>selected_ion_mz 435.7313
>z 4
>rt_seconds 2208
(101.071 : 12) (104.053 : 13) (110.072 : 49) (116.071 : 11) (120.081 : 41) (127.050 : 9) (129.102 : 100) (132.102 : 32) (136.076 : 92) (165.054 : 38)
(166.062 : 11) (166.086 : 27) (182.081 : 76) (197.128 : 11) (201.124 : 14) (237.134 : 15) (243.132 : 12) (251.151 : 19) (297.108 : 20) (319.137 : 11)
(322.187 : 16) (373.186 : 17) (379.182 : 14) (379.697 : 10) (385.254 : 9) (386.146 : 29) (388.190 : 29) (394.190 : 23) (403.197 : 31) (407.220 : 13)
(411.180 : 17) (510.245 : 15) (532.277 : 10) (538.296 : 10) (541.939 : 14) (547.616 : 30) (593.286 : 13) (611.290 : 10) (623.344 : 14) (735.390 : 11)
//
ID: VGNKC(+57.02)DLTTKKVVDY (confident)
Modifications: carbamidomethylation on C5
Monoisotopic mass: 1738.8924 Da
Cleavages seen: 7 of 14
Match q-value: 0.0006
Species: Homo sapiens
Precursor neutral mass: 1738.896 Da
Order taken from the database: G2-N3, K4-L7, K11-V13
Marked peaks: 182.081 (y(1)) | 297.108 (y(2)) | 623.344 (y(5)) | 251.151 (y(6)^3) | 735.390 (y(12)^2) | 547.616 (y(14)^3) | 394.190 (b(7)^2) | 129.102 (a(2)) | 136.076 (imm(Y))

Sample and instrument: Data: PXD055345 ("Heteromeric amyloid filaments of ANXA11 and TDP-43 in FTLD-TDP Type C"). Sampled organism(s): Homo sapiens. The sample: material: prefrontal cortex, sarkosyl-insoluble filament extract; clinical group: FTLD-TDP type C; extract: sarkosyl-insoluble, chymotrypsin digest; fraction: 2. The peptides come from proteins digested with chymotrypsin. MS/MS on Q Exactive Plus, fragmentation by HCD.